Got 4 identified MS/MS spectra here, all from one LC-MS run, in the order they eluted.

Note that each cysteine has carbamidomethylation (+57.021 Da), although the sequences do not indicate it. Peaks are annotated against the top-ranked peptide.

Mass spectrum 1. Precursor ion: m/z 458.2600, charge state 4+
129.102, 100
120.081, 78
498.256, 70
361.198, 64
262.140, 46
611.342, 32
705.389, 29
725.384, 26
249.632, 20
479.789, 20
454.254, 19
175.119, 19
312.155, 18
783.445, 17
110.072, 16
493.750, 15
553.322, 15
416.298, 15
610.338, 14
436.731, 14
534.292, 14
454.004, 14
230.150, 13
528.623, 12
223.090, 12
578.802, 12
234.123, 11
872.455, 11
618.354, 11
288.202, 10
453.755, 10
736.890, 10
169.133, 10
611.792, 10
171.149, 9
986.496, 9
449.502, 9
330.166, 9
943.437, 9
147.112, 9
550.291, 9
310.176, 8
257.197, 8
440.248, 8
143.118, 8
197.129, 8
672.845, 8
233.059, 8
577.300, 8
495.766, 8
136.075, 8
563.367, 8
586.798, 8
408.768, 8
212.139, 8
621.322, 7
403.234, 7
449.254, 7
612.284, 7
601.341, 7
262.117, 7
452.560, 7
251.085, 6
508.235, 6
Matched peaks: 175.119 y1 | 361.198 y2 | 498.256 y3 | 249.632 y3++ | 611.342 y4 | 725.384 y5 | 872.455 y6 | 436.731 y6++ | 986.496 y7 | 493.750 y7++ | 550.291 y8++ | 578.802 y9++ | 672.845 y11++ | 736.890 y12++ | 534.292 y13+++ | 230.150 b2 | 479.789 b9++ | 553.322 b10++ | 610.338 b11++ | 212.139 b2-H2O | 601.341 b11-H2O++ | 453.755 prec-H2O++++ | 454.004 prec-NH3++++ | 234.123 internal NF-CO | 257.197 internal KK | 262.117 internal NF | 110.072 imm. H | 120.081 imm. F | 454.254 prec-NH3++++ iso1
Top candidate: TKKKSTGLNFNLHWR (0.98)
PTMs: none
Intensity explained: 55%
Backbone bonds with an ion: 12 of 14

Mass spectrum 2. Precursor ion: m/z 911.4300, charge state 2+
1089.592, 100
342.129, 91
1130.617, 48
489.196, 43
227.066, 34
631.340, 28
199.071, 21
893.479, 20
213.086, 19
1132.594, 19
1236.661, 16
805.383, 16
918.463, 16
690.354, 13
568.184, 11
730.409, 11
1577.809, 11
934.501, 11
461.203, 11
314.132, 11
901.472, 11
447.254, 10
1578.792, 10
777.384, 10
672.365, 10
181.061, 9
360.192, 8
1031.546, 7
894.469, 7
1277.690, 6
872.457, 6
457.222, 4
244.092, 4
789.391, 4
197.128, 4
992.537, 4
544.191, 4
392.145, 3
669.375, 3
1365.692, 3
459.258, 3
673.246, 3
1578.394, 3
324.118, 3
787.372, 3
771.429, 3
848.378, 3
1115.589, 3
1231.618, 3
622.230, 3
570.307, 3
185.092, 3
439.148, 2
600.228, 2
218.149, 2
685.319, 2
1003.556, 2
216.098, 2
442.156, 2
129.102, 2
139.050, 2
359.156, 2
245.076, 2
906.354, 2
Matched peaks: 218.149 y2 | 631.340 y6 | 730.409 y7 | 893.479 y8 | 992.537 y9 | 1089.592 y10 | 1236.661 y11 | 1365.692 y12 | 789.391 y14++ | 245.076 b2 | 342.129 b3 | 129.102 y1-H2O | 227.066 b2-H2O | 324.118 b3-H2O | 439.148 b4-H2O | 568.184 b5-H2O | 314.132 a3 | 185.092 internal SP | 197.128 internal PV | 213.086 internal PD | 216.098 internal NE-CO | 244.092 internal NE | 360.192 internal PVY | 392.145 internal DEF | 459.258 internal PVYV | 489.196 internal PDEF | 685.319 internal PDEFPV
Top candidate: (+42.01)-DSPDEFPVYVGINEAK (0.99)
PTMs: acetylation on the N-terminus
Intensity explained: 59%
Backbone bonds with an ion: 10 of 15

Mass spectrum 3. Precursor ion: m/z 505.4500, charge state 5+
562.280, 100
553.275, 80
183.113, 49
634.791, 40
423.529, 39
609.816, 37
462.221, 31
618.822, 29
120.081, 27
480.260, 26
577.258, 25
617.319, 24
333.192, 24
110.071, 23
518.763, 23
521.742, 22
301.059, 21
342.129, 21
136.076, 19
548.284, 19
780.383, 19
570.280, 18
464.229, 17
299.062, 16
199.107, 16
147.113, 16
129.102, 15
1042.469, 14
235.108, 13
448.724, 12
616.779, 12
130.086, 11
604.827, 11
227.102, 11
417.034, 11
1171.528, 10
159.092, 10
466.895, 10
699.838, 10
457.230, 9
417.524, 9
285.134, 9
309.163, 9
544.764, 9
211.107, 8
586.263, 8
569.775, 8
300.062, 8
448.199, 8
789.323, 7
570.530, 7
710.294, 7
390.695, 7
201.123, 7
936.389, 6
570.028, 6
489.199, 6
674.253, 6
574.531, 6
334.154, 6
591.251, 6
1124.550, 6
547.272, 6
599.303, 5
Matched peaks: 147.113 y1 | 333.192 y2 | 480.260 y3 | 617.319 y4 | 309.163 y4++ | 780.383 y5 | 390.695 y5++ | 464.229 y6++ | 1042.469 y7 | 521.742 y7++ | 1171.528 y8 | 586.263 y8++ | 634.791 y9++ | 423.529 y9+++ | 129.102 y1-H2O | 130.086 y1-NH3 | 577.258 y8-H2O++ | 342.129 internal PED | 448.199 internal FYH | 489.199 internal PEDF | 789.323 internal PEDFYH | 110.071 imm. H | 120.081 imm. F | 136.076 imm. Y | 159.092 imm. W
Top candidate: (+42.01)-EVENHYKLSLPEDFYHFWK (0.90)
PTMs: acetylation on the N-terminus
Intensity explained: 40%
Backbone bonds with an ion: 9 of 18

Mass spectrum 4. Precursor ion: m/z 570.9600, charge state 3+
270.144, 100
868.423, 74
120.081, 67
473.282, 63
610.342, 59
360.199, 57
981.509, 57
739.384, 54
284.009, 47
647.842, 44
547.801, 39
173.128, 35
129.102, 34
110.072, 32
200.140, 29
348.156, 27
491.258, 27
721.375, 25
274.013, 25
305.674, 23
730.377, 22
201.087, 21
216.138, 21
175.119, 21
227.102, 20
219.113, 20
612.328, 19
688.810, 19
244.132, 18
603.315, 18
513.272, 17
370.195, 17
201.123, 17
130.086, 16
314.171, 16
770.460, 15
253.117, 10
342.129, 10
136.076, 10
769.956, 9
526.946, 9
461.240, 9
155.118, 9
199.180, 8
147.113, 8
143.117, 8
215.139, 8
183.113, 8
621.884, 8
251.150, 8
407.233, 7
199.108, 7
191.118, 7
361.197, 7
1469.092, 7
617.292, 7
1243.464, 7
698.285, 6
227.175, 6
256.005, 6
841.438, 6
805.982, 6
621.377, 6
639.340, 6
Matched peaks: 175.119 y1 | 360.199 y3 | 473.282 y4 | 610.342 y5 | 305.674 y5++ | 739.384 y6 | 370.195 y6++ | 868.423 y7 | 981.509 y8 | 491.258 y8++ | 547.801 y9++ | 612.328 y10++ | 647.842 y11++ | 721.375 y12++ | 270.144 b2 | 617.292 b5 | 730.377 b6 | 603.315 y10-H2O++ | 253.117 b2-NH3 | 191.118 internal FA-CO | 199.180 internal II-CO | 201.087 internal AE | 219.113 internal FA | 227.175 internal II | 251.150 internal HL | 314.171 internal AEI | 348.156 internal FAE | 461.240 internal LFAE | 110.072 imm. H | 120.081 imm. F
Top candidate: (+42.01)-NLFAEIIEEHLANR (0.90)
PTMs: acetylation on the N-terminus
Intensity explained: 67%
Backbone bonds with an ion: 11 of 13

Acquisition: The sample was taken from Homo sapiens. Proteins were cut into peptides with trypsin. The fragmentation method was HCD.